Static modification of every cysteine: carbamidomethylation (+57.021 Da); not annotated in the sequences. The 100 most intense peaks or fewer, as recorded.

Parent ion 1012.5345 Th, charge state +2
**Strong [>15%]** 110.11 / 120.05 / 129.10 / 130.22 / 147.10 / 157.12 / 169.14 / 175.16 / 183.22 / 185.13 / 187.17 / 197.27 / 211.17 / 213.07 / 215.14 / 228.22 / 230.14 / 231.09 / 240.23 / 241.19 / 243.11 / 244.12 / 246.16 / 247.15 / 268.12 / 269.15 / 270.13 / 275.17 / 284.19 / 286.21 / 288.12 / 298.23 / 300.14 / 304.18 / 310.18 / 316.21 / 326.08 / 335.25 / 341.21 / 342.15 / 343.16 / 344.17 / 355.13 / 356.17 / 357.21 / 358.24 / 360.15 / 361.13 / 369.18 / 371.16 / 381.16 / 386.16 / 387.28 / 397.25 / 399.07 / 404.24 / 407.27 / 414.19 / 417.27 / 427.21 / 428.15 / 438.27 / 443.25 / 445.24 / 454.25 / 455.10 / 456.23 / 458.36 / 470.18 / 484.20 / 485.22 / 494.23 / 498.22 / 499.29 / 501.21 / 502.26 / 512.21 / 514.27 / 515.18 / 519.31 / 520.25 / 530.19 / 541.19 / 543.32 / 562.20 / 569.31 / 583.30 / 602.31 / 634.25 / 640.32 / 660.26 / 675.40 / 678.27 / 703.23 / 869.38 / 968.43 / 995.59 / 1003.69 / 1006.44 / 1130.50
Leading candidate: EGTELLADQVVGPLTPEQK
Match probability: 99%
PTMs: none | Chemical formula: C88H146N22O32 | Calculated mass: 2023.0474 Da | Precursor error: +3.5 ppm | Explained intensity: 23% | Bond coverage: 10 of 18 | Precursor neutral mass: 2023.054 Da
Peak identities:
- y1+, 147.10
- y2+, 275.17
- y3+, 404.24
- y4+, 501.21
- y5+, 602.31
- y8+, 869.38
- y9+, 968.43
- b2+, 187.17
- b3+, 288.12
- b5+, 530.19
- y1-H2O+, 129.10
- y3-H2O+, 386.16
- y4-NH3+, 484.20
- b4-H2O+, 399.07
- b5-H2O+, 512.21
- p-H2O++, 1003.69
- y4+ 13C, 502.26

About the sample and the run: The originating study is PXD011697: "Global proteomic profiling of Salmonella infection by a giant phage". The sample was obtained from Salmonella phage SPN3US. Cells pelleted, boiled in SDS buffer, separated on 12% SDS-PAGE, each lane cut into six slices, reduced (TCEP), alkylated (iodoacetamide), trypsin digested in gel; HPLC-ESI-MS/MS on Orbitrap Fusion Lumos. Recorded for this sample: material: cells; medium: M9CA medium with glucose. The digestion used trypsin. What were the spectra measured on? Orbitrap Fusion Lumos. Low-resolution MS/MS; allow 0.5 m/z on fragment masses.